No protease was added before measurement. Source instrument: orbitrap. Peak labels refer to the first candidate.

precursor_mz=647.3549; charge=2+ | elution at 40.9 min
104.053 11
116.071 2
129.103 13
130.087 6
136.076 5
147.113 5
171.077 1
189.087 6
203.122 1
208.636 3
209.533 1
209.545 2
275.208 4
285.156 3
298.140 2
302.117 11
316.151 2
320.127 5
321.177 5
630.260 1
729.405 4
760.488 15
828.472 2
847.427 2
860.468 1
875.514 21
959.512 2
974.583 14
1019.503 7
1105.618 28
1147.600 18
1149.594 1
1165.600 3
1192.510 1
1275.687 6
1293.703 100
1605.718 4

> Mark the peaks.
[(147.113, "y1 +K"), (275.208, "y2 +K"), (760.488, "y6"), (875.514, "y7 +D"), (974.583, "y8 +V"), (1105.618, "y9 +M"), (189.087, "b2 +ST"), (320.127, "b3 +M"), (1019.503, "b9"), (1147.600, "b10 +K"), (129.103, "y1-H2O"), (130.087, "y1-NH3"), (171.077, "b2-H2O"), (302.117, "b3-H2O"), (1293.703, "precursor"), (104.053, "imm. M")]

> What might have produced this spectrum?
STMVDVRVMKK, near certain